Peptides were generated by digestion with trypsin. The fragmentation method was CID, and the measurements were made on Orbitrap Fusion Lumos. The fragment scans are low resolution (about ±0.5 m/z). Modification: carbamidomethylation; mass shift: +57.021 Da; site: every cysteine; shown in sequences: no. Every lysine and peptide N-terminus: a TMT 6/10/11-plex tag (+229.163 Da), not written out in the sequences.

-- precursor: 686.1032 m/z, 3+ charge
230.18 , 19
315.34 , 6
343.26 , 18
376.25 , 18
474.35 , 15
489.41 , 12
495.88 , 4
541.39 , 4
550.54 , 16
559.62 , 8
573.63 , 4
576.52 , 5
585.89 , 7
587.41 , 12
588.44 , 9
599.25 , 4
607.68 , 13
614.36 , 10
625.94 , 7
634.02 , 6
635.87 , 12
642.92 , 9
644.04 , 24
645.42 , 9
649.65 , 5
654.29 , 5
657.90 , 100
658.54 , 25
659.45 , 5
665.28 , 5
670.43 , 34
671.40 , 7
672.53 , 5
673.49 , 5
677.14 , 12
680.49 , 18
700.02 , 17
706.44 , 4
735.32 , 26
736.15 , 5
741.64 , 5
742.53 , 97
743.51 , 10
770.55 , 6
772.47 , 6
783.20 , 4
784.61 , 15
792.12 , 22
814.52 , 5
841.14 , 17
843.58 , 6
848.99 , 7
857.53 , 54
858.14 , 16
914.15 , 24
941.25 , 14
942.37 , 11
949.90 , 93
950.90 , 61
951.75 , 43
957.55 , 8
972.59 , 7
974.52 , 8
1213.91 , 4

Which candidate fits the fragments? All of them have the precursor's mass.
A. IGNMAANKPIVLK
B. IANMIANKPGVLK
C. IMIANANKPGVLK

Answer: C
Count of matched b and y ions: 13 for A, 20 for B and 24 for C.

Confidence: 0.99
Marked peaks:
y1: 376.25
y2: 489.41
y3: 588.44
y4: 645.42
y5: 742.53
y6²⁺: 550.54
y7: 1213.91
y7²⁺: 607.68
y8²⁺: 642.92
y9²⁺: 700.02
y11²⁺: 792.12
y12²⁺: 857.53
b1: 343.26
b2: 474.35
b3: 587.41
b5: 772.47
b6: 843.58
b7: 957.55
b8²⁺: 657.90
b9²⁺: 706.44
b11²⁺: 784.61
b12²⁺: 841.14
a1: 315.34
b10²⁺ or y10²⁺: 735.32
precursor-H2O³⁺: 680.49
y5 isotope: 743.51